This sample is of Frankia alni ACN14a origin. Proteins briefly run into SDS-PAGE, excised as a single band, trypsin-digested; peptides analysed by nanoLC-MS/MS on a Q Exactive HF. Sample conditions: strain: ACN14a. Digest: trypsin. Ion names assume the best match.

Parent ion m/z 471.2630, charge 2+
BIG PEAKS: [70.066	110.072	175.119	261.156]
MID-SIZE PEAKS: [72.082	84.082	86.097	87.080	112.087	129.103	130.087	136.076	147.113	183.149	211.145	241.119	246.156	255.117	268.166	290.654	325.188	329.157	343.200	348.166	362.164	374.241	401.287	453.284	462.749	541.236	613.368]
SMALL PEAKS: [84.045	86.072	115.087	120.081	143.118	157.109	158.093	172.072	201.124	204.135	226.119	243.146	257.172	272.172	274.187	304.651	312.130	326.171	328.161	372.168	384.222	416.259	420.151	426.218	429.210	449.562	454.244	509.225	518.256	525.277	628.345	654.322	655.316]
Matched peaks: y1+ at 175.119, y3+ at 401.287, y5+ at 613.368, b3+ at 329.157, b5+ at 541.236, b6+ at 654.322, y1-H2O+ at 157.109, y1-NH3+ at 158.093, b3-NH3+ at 312.130, parent-NH3++ at 462.749, internal-PDL at 326.171, Imm-P at 70.066, Imm-L/I at 86.097, Imm-R-NH3 at 112.087
Peptide candidates:
#1 RGDPDLLR	very high
Formula: C39H68N14O13
Calculated mass: 940.5090 Da
Matched intensity: 33%
Source protein: Uncharacterized protein (FRAAL1867, Q0RPL4)
Location: 40-47
Species: Frankia alni
Residues whose order the peaks leave open: R1-D3, P4-D5